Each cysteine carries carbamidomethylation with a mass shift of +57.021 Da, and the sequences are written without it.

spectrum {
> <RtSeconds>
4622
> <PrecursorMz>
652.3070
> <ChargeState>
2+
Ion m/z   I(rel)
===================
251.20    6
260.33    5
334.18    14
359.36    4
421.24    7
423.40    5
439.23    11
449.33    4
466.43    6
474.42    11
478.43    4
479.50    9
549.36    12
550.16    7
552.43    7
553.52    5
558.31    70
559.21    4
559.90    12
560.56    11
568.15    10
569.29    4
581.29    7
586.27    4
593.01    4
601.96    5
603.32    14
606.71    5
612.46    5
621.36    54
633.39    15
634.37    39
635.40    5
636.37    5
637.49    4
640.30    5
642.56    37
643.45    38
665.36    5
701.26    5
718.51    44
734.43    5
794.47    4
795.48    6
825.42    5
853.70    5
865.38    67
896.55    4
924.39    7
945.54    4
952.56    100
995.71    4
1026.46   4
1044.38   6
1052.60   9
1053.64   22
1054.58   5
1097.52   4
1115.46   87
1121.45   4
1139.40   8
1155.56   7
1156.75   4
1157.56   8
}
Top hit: TSYSFDEDVLK - 99%
Elemental formula: C58H86N12O22 | Theoretical neutral mass: 1302.5980 Da | Share of listed intensity explained: 59% | Bonds covered: 10 of 10 | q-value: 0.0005 | Source protein: Transketolase 2 (TKL2, P33315) | Protein positions: 195-205 | Organism: Saccharomyces cerevisiae | Neutral mass: 1302.599 Da
Ions assigned:
ion	m/z
y8+	952.56
y9+	1115.46
y9++	558.31
y7+	865.38
y6+	718.51
precursor-H2O++	643.45
b3-H2O+	334.18
y5+	603.32
y9-H2O++	549.36
b4+	439.23
y4+	474.42
b5-H2O+	568.15
b10+	1157.56
b10-H2O+	1139.40
b4-H2O+	421.24
b9+	1044.38
y10++	601.96
y2+	260.33
y3+	359.36
y9-H2O+	1097.52
b5-H2O+ isotope	569.29
b8+	945.54
b9-H2O+	1026.46

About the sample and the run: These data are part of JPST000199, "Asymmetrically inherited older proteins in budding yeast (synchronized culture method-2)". Material from Saccharomyces cerevisiae was analysed. Conditions of this sample: run type: fraction series; material: daughter cells; time: one synchronized cell cycle from virgin G1 cells; fraction: 3. Protease: trypsin. Instrument: LTQ Orbitrap. Fragment masses are of low resolution, good to about 0.5 m/z.